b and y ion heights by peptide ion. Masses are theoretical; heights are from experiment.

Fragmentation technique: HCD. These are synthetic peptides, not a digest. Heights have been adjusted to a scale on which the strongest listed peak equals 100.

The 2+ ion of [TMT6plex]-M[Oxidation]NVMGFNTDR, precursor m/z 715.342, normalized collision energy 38
1053.478 (15) [y9]
1039.490 (2) [b7]
939.435 (6) [y8]
925.447 (1) [b6]
840.367 (11) [y7]
778.379 (5) [b5]
721.357 (4) [b4]
709.326 (11) [y6]
652.305 (4) [y5]
590.317 (5) [b3]
505.237 (4) [y4]
491.249 (6) [b2]
391.194 (3) [y3]
377.206 (5) [b1]
290.146 (8) [y2]
175.119 (100) [y1]

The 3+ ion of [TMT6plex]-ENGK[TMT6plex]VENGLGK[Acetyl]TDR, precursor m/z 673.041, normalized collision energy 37
1130.580 (6) [y10]
1031.512 (8) [y9]
922.002 (23) [b13++]
902.469 (11) [y8]
829.955 (7) [y13++]
813.964 (3) [b11++]
788.426 (69) [y7]
744.423 (4) [y11++]
731.405 (9) [y6]
728.912 (10) [b10++]
700.401 (12) [b9++]
643.859 (18) [b8++]
618.321 (13) [y5]
615.348 (12) [b7++]
561.299 (4) [y4]
558.327 (26) [b6++]
530.277 (4) [b3]
493.805 (15) [b5++]
473.256 (13) [b2]
444.271 (21) [b4++]
391.194 (6) [y3]
359.213 (27) [b1]
290.146 (8) [y2]
175.119 (100) [y1]

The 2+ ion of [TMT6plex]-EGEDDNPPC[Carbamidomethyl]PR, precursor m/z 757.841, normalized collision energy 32
1243.510 (8) [b9]
1156.469 (13) [y10]
1099.447 (1) [y9]
986.426 (3) [b7]
970.405 (6) [y8]
889.374 (39) [b6]
855.378 (24) [y7]
775.331 (94) [b5]
740.351 (100) [y6]
660.304 (24) [b4]
626.308 (31) [y5]
545.277 (6) [b3]
529.255 (3) [y4]
416.234 (2) [b2]
359.213 (10) [b1]
272.172 (5) [y2]
175.119 (2) [y1]

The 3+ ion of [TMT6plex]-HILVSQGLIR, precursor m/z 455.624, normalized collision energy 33
885.552 (4) [y8]
779.498 (1) [b5]
772.468 (31) [y7]
692.466 (6) [b4]
673.399 (70) [y6]
593.397 (49) [b3]
586.367 (19) [y5]
482.793 (1) [b7++]
480.313 (100) [b2]
458.309 (41) [y4]
401.287 (4) [y3]
390.252 (3) [b5++]
367.229 (93) [b1]
346.736 (5) [b4++]
297.202 (20) [b3++]
288.203 (5) [y2]
240.660 (12) [b2++]
184.118 (3) [b1++]
175.119 (15) [y1]

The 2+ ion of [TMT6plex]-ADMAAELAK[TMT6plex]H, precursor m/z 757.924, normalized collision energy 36
1214.640 (7) [y9]
1099.613 (23) [y8]
1002.513 (32) [b8]
968.573 (14) [y7]
931.476 (37) [b7]
897.536 (16) [y6]
826.498 (14) [y5]
818.392 (53) [b6]
697.456 (21) [y4]
680.389 (100) [b9++]
618.312 (28) [b4]
584.372 (28) [y3]
547.275 (25) [b3]
513.335 (30) [y2]
416.234 (86) [b2]
301.207 (22) [b1]
156.077 (64) [y1]